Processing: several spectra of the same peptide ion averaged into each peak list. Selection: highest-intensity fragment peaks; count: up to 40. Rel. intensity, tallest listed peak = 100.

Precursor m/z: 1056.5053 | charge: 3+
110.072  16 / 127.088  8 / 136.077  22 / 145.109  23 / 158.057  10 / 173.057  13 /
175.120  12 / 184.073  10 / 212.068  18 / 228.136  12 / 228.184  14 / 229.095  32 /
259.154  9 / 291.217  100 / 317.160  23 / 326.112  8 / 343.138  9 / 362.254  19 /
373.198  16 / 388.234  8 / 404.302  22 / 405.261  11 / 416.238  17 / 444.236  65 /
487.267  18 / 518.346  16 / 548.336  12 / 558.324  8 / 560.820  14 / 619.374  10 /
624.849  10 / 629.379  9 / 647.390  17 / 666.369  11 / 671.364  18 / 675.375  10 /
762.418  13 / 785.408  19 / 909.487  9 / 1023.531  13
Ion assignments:
291.217	y(1) +K(itraq4)
404.302	y(2) +I
518.346	y(3) +N
647.390	y(4) +E
762.418	y(5) +D
909.487	y(6) +F
1023.531	y(7) +N
259.154	b(1) +(itraq4)-N
373.198	b(2) +N
444.236	b(3) +A
671.364	b(5) +IN
785.408	b(6) +N
629.379	y(4)-H2O
416.238	a(3)
228.136	IN internal
229.095	NN internal
343.138	NNN internal
145.109	intact tag
Likeliest peptide: (itraq4)-NNAINNMNNNSSSGINNNINFDENIK(itraq4) [90%]
Formula: C123[13C]6H207N41[15N]2O48S; Monoisotopic mass: 3166.4941 Da; Explained intensity: 59%; Backbone bonds with an ion: 12 of 25; Residues whose order the peaks leave open: I4-N5, M7-I19

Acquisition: Material from Plasmodium falciparum was analysed. These are HCD spectra.